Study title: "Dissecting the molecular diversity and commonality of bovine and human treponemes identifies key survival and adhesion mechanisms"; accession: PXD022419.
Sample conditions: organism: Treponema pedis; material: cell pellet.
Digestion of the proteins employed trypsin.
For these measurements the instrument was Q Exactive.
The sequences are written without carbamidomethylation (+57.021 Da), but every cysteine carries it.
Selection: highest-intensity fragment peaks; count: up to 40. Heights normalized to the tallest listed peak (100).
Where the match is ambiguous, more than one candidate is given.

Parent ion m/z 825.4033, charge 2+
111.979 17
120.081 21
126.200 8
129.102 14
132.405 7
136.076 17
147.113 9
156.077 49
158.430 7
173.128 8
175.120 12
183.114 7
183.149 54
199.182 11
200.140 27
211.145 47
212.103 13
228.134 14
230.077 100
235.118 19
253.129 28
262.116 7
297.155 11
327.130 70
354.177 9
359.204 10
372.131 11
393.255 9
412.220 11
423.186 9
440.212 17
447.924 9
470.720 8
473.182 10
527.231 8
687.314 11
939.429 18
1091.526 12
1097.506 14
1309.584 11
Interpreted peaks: {"b2": 230.077, "b3": 327.130, "int PL-CO": 183.149, "y1": 156.077, "int PL": 211.145, "y2": 253.129, "y2-H2O": 235.118, "y8": 939.429, "b4": 440.212, "y10": 1097.506, "int NP": 212.103, "int PNC": 372.131, "int PNCTIT": 687.314, "a4": 412.220, "int PNCT": 473.182, "y3": 354.177, "b4-NH3": 423.186}
Plausible peptides:
- DNPLLSAPNCTITPH | 99%
Monoisotopic mass: 1648.7879 Da | Precursor mass error: +2.5 ppm | Matched intensity: 65% | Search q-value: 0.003 | Observed mass: 1648.792 Da | Peptide ends: one end was not made by the enzyme